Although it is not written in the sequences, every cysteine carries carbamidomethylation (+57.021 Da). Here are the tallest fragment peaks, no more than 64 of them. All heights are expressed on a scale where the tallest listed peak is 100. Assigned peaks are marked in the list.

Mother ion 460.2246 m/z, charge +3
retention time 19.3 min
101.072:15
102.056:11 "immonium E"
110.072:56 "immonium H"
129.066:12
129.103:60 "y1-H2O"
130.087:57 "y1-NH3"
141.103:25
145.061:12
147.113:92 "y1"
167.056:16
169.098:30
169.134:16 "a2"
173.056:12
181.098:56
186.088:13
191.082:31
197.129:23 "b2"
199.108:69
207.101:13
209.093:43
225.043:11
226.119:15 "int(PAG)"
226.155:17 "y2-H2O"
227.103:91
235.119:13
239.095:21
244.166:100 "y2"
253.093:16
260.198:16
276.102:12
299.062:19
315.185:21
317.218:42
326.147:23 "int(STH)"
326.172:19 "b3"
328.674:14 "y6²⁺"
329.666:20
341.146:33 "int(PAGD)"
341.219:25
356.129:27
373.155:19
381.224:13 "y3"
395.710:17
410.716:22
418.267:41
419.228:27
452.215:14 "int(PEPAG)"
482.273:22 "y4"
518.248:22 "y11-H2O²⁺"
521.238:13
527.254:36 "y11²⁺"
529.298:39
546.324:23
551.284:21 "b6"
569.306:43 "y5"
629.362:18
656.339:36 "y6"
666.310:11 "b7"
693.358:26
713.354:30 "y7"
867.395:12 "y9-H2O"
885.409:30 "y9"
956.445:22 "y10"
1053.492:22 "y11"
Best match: VPEPAGDGSSTHPK (0.99)
Mods: none; Chemical formula: C58H91N17O22; Calculated mass: 1377.6525 Da; Share of listed intensity explained: 48%; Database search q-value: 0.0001; Protein: Alpha-adducin (ADD1, A0A671VUE0); Protein's organism: Sparus aurata

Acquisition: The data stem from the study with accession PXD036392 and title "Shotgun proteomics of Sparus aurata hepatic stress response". Sample organism: Sparus aurata. Sample conditions: material: liver; trial: net handling; time: 45 days. Protein cleavage by trypsin. The experiment used Q Exactive as its mass spectrometer.